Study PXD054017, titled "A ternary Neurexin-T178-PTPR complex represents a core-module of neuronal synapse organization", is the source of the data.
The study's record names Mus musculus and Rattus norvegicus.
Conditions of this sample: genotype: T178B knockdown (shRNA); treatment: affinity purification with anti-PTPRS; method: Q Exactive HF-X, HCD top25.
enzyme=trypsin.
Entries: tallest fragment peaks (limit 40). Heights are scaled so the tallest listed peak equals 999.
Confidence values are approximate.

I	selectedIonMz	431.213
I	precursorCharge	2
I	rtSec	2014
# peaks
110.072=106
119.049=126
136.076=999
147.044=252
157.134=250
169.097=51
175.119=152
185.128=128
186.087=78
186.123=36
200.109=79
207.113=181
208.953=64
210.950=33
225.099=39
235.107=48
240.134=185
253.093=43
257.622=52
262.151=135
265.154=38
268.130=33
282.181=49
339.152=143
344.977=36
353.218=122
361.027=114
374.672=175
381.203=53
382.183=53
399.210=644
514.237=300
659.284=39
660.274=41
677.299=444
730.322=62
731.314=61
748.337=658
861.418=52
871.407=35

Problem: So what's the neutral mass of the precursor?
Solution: That works out to 860.411 Da: (m/z − 1.00728) × 2.

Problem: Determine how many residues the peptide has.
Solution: Length: 7 residues.

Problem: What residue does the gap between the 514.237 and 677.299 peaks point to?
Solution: The spacing of 163.062 matches tyrosine (Y), whose residue mass is 163.063.

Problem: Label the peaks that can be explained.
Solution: 175.119 y1 | 262.151 y2 | 399.210 y3 | 514.237 y4 | 257.622 y4++ | 677.299 y5 | 339.152 y5++ | 748.337 y6 | 374.672 y6++ | 185.128 b2 | 381.203 y3-H2O | 382.183 y3-NH3 | 659.284 y5-H2O | 660.274 y5-NH3 | 730.322 y6-H2O | 731.314 y6-NH3 | 157.134 a2 | 861.418 parent | 207.113 internal-AY-CO | 225.099 internal-HS | 235.107 internal-AY | 253.093 internal-DH | 110.072 Imm-H | 136.076 Imm-Y

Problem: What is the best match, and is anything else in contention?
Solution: IAYDHSR
ID confidence: 99%
Close rivals: -

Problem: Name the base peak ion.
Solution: Peak m/z 136.076 -> Imm-Y: the immonium ion of tyrosine.

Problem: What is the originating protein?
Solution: Receptor-type tyrosine-protein phosphatase kappa (Ptprk, P35822, Mus musculus), residues 932 to 938; it is shared, with other genes numbering 17.

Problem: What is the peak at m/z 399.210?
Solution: The peak at m/z 399.210 is y3: the last 3 residues (HSR), charge 1+.